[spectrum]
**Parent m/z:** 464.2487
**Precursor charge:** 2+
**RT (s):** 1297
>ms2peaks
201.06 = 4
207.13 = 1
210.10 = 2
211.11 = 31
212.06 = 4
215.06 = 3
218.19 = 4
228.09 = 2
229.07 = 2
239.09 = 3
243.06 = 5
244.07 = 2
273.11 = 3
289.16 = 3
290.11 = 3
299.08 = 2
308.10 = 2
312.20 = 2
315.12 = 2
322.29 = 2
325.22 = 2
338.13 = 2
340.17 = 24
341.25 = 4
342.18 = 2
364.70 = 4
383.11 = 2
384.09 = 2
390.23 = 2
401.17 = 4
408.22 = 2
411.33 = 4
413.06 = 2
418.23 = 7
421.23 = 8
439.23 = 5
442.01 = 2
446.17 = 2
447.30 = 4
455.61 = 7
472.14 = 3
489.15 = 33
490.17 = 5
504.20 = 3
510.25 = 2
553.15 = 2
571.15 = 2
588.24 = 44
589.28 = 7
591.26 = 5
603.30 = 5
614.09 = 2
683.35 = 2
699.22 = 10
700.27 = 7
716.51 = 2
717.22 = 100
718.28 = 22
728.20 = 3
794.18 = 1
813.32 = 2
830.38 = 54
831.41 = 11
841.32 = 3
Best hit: PLEVAQDR (very strong, 99%)
Chemical formula: C39H66N12O14 | Precursor error: +0.8 ppm | Bond coverage: 6 of 7 | Protein's organism: Bacillus subtilis | Order taken from the database: D7-R8
Ions assigned: y6 at 717.22 | y7 at 830.38 | y5 at 588.24 | y4 at 489.15 | b2 at 211.11 | b3 at 340.17 | y6 isotope at 718.28 | y7 isotope at 831.41 | y6-H2O at 699.22 | b4-H2O at 421.23 | y5 isotope at 589.28 | y3 at 418.23 | y4 isotope at 490.17 | b4 at 439.23 | y3-NH3 at 401.17 | y2 at 290.11 | y2-NH3 at 273.11 | y4-NH3 at 472.14 | a3 at 312.20 | b5 at 510.25

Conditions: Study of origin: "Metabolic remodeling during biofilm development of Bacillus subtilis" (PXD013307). Source organism: Bacillus subtilis subsp. subtilis NCIB 3610 = ATCC 6051 = DSM 10. Conditions of this sample: strain: NCIB 3610; material: pellicle biofilm cells; time: 28 h. Proteolysis: trypsin. Fragmentation used: HCD. Expect fragment mass errors of up to 0.5 m/z.